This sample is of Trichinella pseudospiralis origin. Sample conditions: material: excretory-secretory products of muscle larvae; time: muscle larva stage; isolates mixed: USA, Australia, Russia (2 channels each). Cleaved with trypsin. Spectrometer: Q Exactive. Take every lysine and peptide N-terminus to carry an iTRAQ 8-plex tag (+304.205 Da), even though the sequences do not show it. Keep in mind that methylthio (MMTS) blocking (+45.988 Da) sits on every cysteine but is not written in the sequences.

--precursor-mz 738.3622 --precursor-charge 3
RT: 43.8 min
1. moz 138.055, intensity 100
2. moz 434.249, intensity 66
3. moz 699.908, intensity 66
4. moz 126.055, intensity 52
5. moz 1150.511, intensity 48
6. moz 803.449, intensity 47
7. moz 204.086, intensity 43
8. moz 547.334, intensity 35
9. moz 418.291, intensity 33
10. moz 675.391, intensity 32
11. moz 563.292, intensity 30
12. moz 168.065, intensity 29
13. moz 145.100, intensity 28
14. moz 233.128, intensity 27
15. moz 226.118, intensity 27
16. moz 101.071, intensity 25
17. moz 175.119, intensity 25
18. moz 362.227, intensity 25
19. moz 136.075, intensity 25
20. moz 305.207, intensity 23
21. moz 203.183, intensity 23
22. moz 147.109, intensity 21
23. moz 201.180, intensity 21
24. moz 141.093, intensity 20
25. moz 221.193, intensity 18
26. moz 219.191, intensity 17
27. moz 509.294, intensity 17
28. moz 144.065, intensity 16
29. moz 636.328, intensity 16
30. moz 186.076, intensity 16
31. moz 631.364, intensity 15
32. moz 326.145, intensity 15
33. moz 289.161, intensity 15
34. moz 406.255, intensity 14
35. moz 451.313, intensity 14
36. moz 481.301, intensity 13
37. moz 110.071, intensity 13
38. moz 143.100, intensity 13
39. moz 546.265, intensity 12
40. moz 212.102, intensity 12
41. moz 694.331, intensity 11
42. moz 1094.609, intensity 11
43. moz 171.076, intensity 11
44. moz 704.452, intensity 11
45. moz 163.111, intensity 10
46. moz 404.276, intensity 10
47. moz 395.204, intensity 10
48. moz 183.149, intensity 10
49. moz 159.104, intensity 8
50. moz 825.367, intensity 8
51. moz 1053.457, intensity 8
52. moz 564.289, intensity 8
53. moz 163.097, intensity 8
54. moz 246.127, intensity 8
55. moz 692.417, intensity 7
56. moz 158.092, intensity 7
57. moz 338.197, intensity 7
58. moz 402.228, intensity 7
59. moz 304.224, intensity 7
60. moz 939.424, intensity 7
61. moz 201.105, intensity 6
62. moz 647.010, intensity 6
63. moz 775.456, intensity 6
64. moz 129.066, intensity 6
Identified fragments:
Imm-Q: 101.071
Imm-Y: 136.075
y1-17: 158.092
y1: 175.119
int(PNN): 326.145
a1: 406.255
b1: 434.249
y4-17: 546.265
b2: 547.334
y4: 563.292
b3: 675.391
y5: 694.331
a4: 775.456
b4: 803.449
y6: 825.367
y7: 939.424
y8: 1053.457
y9: 1150.511
ID: EIQQPYPNNMMPQYR - 99%
PTMs: only the fixed ones
Bonds covered: 11 of 14
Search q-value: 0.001
Precursor neutral mass: 2212.065 Da
Order not fixed by the main ion series: P5-Y6, P12-Y14